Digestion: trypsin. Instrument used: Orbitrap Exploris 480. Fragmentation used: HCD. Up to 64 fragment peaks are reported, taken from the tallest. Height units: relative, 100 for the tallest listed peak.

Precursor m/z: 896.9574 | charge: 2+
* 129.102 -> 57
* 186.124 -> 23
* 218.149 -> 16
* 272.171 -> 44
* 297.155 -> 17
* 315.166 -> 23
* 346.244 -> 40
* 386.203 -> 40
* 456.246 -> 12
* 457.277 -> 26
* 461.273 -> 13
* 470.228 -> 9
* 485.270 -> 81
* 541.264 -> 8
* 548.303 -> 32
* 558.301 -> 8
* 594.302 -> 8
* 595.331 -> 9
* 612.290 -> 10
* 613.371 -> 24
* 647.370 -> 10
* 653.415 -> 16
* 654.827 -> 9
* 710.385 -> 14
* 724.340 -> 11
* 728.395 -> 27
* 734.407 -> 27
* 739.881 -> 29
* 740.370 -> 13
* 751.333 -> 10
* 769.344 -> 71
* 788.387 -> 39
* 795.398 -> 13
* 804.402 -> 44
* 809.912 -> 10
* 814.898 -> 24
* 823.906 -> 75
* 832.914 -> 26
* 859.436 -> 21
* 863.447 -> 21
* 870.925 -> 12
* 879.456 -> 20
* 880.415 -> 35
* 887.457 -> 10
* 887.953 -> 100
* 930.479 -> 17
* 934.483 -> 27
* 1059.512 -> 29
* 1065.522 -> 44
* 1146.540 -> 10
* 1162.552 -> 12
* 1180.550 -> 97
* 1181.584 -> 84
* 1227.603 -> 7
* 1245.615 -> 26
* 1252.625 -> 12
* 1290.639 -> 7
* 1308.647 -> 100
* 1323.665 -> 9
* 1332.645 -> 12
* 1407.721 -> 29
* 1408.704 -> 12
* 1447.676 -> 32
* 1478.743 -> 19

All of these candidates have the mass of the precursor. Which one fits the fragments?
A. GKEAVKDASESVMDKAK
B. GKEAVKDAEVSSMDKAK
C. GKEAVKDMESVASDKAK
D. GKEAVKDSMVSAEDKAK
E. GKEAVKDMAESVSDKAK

Answer: E

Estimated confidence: 99%
Peak annotations: precursor-H2O(2+) 887.953; y(12) 1308.647; y(11) 1180.550; b(5) 485.270; b(16)(2+) 823.906; y(1)-H2O 129.102; y(15)(2+) 804.402; y(10) 1065.522; b(4) 386.203; y(3) 346.244; b(15)(2+) 788.387; b(14) 1447.676; y(5) 548.303; y(13) 1407.721; y(14)(2+) 739.881; b(10) 1059.512; y(7) 734.407; y(9) 934.483; b(7) 728.395; a(5) 457.277; b(12) 1245.615; b(16)-H2O(2+) 814.898; b(6) 613.371; b(2) 186.124; b(3) 315.166; b(8) 859.436; y(8) 863.447; y(14) 1478.743; b(9) 930.479; b(3)-H2O 297.155; y(2) 218.149; b(7)-H2O 710.385; y(4) 461.273; y(15)-H2O(2+) 795.398; y(11)-H2O 1162.552; b(13) 1332.645; b(14)(2+) 724.340; y(6) 647.370; b(11) 1146.540; y(12)(2+) 654.827; y(12)-H2O 1290.639; b(12)-H2O 1227.603